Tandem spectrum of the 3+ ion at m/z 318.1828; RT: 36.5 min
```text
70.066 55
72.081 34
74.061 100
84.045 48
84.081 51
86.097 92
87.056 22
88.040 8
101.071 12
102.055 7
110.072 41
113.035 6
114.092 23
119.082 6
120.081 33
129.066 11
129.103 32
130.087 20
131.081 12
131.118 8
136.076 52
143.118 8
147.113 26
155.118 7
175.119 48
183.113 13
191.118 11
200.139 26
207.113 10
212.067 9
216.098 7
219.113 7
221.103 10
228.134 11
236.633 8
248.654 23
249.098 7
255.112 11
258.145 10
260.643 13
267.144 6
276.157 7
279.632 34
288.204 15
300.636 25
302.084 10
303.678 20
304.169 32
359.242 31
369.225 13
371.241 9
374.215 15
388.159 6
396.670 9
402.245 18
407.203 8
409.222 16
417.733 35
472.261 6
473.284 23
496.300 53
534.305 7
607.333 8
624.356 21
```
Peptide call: TNLQHAIR (confidence 99%)
Matched intensity: 44% | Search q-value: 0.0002 | Taxon: Homo sapiens | Precursor neutral mass: 951.527 Da
Ions assigned: 175.12 y1+; 288.20 y2+; 359.24 y3+; 496.30 y4+; 248.65 y4++; 624.36 y5+; 369.23 y6++; 216.10 b2+; 607.33 y5-NH3+; 304.17 y5-NH3++; 417.73 y7-NH3++; 74.06 a1+; 84.05 immonium Q-NH3; 86.10 immonium L/I; 87.06 immonium N; 101.07 immonium Q; 110.07 immonium H

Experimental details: Sample organism: Homo sapiens. Sample conditions: material: cells; extract: anti-Flag immunoprecipitation. Peptides were produced with trypsin as the protease. Precursors were fragmented using HCD; instrument: Q Exactive HF.